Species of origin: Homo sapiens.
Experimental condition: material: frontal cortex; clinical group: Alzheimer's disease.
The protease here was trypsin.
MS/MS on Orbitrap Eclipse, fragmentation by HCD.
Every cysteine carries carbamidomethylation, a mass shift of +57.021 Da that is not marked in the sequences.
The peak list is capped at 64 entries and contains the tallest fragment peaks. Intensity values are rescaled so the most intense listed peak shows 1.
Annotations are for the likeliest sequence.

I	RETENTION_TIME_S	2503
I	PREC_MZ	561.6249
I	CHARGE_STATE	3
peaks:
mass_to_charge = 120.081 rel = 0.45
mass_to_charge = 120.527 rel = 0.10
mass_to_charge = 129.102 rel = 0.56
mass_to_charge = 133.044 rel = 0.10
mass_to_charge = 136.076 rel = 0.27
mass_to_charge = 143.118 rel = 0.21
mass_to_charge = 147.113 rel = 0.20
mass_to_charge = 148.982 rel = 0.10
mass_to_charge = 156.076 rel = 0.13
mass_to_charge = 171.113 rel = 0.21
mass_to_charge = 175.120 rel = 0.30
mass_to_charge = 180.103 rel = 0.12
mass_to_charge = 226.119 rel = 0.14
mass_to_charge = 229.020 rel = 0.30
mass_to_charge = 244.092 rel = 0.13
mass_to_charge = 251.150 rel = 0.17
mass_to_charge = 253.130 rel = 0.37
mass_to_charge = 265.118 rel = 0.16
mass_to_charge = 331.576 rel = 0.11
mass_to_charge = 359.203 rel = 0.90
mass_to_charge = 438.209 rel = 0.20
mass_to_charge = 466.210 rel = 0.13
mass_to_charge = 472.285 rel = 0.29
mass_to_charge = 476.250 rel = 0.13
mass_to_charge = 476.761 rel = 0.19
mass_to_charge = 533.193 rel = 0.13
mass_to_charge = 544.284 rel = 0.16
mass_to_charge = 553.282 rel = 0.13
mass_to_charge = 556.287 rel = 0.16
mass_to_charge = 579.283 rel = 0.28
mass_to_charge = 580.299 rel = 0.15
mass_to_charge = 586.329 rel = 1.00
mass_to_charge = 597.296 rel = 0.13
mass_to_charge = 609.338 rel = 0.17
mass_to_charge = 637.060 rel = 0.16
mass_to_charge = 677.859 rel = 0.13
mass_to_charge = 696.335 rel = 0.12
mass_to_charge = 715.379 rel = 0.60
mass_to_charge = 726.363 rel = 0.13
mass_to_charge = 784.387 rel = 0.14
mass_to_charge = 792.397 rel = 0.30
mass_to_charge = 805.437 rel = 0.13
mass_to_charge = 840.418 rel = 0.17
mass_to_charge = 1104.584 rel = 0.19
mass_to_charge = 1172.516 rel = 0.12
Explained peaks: 586.329: y5, 359.203: y3, 715.379: y6, 120.081: Imm-F, 792.397: y13^2, 175.120: y1, 472.285: y4, 579.283: b5, 438.209: a4, 1104.584: y9, 609.338: y10^2, 251.150: internal-HL, 544.284: y9-17^2, 677.859: y11^2, 597.296: b10-18^2, 244.092: internal-EN, 726.363: b6, 466.210: b4, 180.103: y3^2
Rank 1: VDNHLFNKENLPSR (0.99)
Explained intensity: 55%
Bonds covered: 10 of 13
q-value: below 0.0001
From protein: Phosphatidylinositol 5-phosphate 4-kinase type-2 beta (PIP4K2B, P78356)
Observed mass: 1681.853 Da
Residues whose order the peaks leave open: D2-N3, N7-K8, P12-S13